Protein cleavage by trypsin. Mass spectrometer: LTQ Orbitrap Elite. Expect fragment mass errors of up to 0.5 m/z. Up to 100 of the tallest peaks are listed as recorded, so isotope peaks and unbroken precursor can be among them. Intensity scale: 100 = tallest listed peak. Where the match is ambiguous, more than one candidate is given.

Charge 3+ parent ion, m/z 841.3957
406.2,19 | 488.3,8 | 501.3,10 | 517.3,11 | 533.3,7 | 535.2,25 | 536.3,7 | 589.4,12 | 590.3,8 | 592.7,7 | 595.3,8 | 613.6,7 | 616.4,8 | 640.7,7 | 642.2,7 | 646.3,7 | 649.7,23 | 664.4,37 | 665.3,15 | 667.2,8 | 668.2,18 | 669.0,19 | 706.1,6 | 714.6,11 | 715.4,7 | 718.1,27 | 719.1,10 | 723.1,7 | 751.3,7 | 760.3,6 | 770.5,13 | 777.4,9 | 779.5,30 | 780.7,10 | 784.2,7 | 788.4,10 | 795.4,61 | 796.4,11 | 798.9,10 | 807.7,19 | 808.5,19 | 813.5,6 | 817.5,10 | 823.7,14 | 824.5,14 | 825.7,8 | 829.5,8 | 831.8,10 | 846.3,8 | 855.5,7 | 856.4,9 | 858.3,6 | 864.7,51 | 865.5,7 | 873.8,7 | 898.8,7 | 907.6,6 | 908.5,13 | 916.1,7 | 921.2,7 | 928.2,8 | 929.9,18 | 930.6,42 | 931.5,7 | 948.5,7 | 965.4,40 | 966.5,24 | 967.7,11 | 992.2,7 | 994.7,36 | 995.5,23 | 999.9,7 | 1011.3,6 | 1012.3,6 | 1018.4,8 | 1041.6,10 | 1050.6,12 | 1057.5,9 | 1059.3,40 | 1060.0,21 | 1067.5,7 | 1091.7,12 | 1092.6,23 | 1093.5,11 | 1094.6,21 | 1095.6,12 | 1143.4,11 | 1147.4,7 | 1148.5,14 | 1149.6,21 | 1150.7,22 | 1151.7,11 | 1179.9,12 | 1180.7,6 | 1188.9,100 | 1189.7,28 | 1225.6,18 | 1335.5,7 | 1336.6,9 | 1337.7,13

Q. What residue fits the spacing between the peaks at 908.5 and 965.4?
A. Taking the difference yields 56.9, in agreement with glycine (G), residue mass 57.0.

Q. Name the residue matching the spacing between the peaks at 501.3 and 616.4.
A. The difference is 115.1, which corresponds to aspartate (D), residue mass 115.0.

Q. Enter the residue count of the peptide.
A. Residue count: 22.

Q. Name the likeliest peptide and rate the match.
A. KQMIDPANASQIMEGIMEEC(+57.02)VK (confidence 99%)

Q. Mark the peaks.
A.
406.2 → y3
501.3 → b4
517.3 → y4-H2O
535.2 → y4
536.3 → y4 isotope
616.4 → b5
646.3 → y5-H2O
649.7 → b12++
664.4 → y5
665.3 → y5 isotope
770.5 → b14-H2O++
777.4 → y13++ or y6-H2O
779.5 → b14++
795.4 → y6
796.4 → y6 isotope
798.9 → b15-H2O++
855.5 → b16-H2O++
864.7 → b16++
908.5 → y7
948.5 → y8-NH3
965.4 → y8
966.5 → y8 isotope
994.7 → b18++
1059.3 → b19++
1094.6 → y9
1095.6 → y9 isotope
1188.9 → b21++
1225.6 → y10

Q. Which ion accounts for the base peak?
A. That's b21++ at m/z 1188.9, in other words the first 21 residues (KQMIDPANASQIMEGIMEECV), charge 2+.

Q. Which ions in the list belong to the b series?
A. b4, b5, b12, b14, b16, b18, b19 and b21.